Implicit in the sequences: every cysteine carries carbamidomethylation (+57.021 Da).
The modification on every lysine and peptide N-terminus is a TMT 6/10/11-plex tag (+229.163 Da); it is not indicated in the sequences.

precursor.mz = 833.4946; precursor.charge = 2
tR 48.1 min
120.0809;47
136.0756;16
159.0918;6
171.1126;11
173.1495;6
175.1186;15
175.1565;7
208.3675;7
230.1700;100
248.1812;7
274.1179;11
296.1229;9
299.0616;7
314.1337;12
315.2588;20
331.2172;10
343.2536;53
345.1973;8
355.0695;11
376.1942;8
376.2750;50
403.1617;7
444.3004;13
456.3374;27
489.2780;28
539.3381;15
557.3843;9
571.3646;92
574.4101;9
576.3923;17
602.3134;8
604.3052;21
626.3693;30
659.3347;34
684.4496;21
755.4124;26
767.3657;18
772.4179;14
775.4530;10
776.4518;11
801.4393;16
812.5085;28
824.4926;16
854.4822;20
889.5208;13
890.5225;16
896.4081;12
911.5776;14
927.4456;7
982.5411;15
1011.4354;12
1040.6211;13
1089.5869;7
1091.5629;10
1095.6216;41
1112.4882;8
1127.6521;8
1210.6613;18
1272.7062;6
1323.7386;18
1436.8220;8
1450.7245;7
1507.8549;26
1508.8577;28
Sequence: LLDLQVESYK
How sure: 99%
Molecular formula: C71[13C]8H130N14[15N]2O22
Calculated monoisotopic mass: 1664.9755 Da
Error: -0.5 ppm
Explained intensity: 54%
Bonds covered: 9 of 9
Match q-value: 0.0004
Source protein: DNA-directed RNA polymerase subunit beta (rpoB, A0ABX6NLD5)
Measured neutral mass: 1664.975 Da
Cleavage: one end was not made by the enzyme
Residues the ladder does not order: none
Identified fragments:
- 136.0756: immonium Y
- 230.1700: whole tag
- 315.2588: a1+
- 343.2536: b1+
- 376.2750: y1+
- 456.3374: b2+
- 539.3381: y2+
- 571.3646: b3+
- 626.3693: y3+
- 684.4496: b4+
- 755.4124: y4+
- 812.5085: b5+
- 824.4926: prec-H2O++
- 854.4822: y5+
- 911.5776: b6+
- 982.5411: y6+
- 1040.6211: b7+
- 1095.6216: y7+
- 1127.6521: b8+
- 1210.6613: y8+
- 1272.7062: b9-H2O+
- 1323.7386: y9+

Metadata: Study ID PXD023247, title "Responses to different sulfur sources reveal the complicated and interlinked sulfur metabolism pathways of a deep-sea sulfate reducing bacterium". The specimen is from Oceanidesulfovibrio marinus. Conditions of this sample: run type: fraction series; strain: CS1; material: cells. The protease used was trypsin. Run on Q Exactive Plus, fragmented with HCD.